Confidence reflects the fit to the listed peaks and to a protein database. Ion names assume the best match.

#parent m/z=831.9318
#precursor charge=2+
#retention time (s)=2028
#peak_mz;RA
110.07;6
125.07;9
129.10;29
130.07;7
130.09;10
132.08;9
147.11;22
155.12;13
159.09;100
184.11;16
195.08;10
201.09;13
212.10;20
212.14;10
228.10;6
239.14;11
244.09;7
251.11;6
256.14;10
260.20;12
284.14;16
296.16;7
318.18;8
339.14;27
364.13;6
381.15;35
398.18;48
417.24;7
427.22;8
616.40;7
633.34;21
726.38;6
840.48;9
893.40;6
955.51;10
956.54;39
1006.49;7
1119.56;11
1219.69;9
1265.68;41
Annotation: H immonium (110.07); y1-H2O (129.10); y1-NH3 (130.09); y1 (147.11); W immonium (159.09); a2 (184.11); b2-NH3 (195.08); b2 (212.10); internal PW-CO (256.14); y2 (260.20); internal PW (284.14); b3-NH3 (381.15); b3 (398.18); y6 (616.40); y12^2+ (633.34); y13^2+ (726.38); y8 (840.48); y9 (955.51); y12 (1265.68)
Leading candidate: NPWPNVDSHSGVLLK (prob. 99%)
Mods: none; Theoretical neutral mass: 1661.8526 Da; Matched intensity: 65%; Backbone bonds with an ion: 7 of 14; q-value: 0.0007; Observed mass: 1661.849 Da; Order not fixed by the main ion series: N1-P2, P4-V6, S8-H9, S10-L13

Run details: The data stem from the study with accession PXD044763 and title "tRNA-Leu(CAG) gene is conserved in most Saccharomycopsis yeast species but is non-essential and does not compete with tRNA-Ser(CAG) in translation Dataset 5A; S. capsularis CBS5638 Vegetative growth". Taxonomy: Saccharomycopsis capsularis. Experimental condition: strain: CBS5638; material: cells; time: 3 days (vegetative growth); medium: YPD agar. Proteolysis was carried out with trypsin. Instrument: Q Exactive; fragmentation: HCD.